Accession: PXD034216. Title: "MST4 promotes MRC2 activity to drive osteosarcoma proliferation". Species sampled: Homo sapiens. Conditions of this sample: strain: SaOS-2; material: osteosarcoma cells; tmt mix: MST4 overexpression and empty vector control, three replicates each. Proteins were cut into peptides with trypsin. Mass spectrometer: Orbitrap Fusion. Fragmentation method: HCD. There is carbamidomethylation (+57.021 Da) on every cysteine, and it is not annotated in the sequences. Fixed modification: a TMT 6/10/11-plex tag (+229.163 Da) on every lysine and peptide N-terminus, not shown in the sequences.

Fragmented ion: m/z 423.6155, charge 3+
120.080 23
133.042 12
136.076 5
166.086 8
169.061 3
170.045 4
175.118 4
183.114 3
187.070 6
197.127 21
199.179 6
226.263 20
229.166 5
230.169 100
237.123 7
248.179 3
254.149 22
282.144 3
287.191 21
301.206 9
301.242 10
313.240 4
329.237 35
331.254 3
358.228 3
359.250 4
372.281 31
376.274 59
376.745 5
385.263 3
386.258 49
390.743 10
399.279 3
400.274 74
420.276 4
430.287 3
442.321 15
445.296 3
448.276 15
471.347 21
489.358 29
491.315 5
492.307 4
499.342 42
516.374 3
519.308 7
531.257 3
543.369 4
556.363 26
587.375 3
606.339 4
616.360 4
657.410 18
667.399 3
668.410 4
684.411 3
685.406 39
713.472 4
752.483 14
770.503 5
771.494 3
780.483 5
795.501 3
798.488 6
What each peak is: no assignments
Leading candidate: no confident match